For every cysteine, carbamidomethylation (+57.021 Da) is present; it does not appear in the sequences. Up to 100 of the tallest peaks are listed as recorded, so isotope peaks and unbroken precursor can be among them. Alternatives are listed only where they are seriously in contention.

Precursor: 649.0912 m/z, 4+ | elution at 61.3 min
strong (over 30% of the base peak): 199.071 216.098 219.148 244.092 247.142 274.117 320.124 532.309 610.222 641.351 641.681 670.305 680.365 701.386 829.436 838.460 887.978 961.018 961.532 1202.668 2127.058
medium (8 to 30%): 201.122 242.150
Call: NEESLVFVQ[Deamidated]TDKPIYKPEQTVK (confidence 80%)
Precursor neutral mass: 2592.336 Da
Fragment matches:
y_6+: 701.386
y_10+: 1202.668
y_14++: 838.460
y_15++: 887.978
y_16++: 961.532
y_16+++: 641.351
b_2+: 244.092
y_14-H2O++: 829.436
a_2+: 216.098
y_16+++ isotope: 641.681

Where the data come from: The sample comes from Rattus norvegicus. Affinity purification mass spectrometry identified proteins co-immunoprecipitating with the RNA helicase Upf1 in rat PC12 cells, to find partners with endonuclease activity involved in 3' UTR cleavage of axonal transcripts. Each run holds a Upf1 IP (heavy 18O) mixed with a control IgG IP (light 16O). Cells were naive or NGF-differentiated, with three biological IP replicates and two injections each. Recorded for this sample: strain: PC12; material: cells; treatment: none (naive); extract: immunoprecipitate, on-bead tryptic digest; mixed pair: Upf1 IP (heavy 18O) and IgG control IP (light 16O). Digested with trypsin. Spectra from Q Exactive, fragmentation method HCD.